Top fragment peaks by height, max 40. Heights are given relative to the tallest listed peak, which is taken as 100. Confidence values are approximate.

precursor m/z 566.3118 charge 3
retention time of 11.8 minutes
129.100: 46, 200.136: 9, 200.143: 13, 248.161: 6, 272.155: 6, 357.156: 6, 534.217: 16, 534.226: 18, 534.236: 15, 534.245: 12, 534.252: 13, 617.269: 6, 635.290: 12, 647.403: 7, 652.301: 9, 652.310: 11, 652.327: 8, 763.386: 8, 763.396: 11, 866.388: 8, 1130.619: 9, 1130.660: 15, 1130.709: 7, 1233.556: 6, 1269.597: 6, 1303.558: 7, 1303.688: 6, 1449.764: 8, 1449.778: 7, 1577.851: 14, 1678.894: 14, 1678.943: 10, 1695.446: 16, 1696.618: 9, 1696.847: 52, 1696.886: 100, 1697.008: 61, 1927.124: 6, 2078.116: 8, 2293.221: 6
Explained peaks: 248.161 y2 | 534.226 b4 | 617.269 b5-18 | 635.290 b5 | 647.403 y6 | 652.327 b12-18(2+) | 763.386 b6 | 866.388 b7 | 1233.556 b11-17 | 1303.688 b12-18 | 1449.764 b13 | 1577.851 b14
Match: FRDDTKCLASIAKKT, 0.99
Theoretical neutral mass: 1695.8978 Da
Precursor error: +9.3 ppm
Share of listed intensity explained: 18%
Bonds covered: 7 of 14
Observed mass: 1695.914 Da
Order taken from the database: F1-D4, L8-A9, S10-K13

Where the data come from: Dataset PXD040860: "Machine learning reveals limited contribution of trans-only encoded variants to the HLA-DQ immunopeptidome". The sample derives from Homo sapiens. The sample: run type: fraction series; strain: IHW09075; material: HLA-homozygous B lymphoblastoid cells; medium: RPMI with 15% fetal bovine serum and sodium pyruvate; extract: HLA-DQ-bound peptides (SPVL3 antibody affinity eluate); fraction: RP-HPLC fraction 19. Proteolytic digestion was not part of the sample preparation. Data acquired on TripleTOF 5600.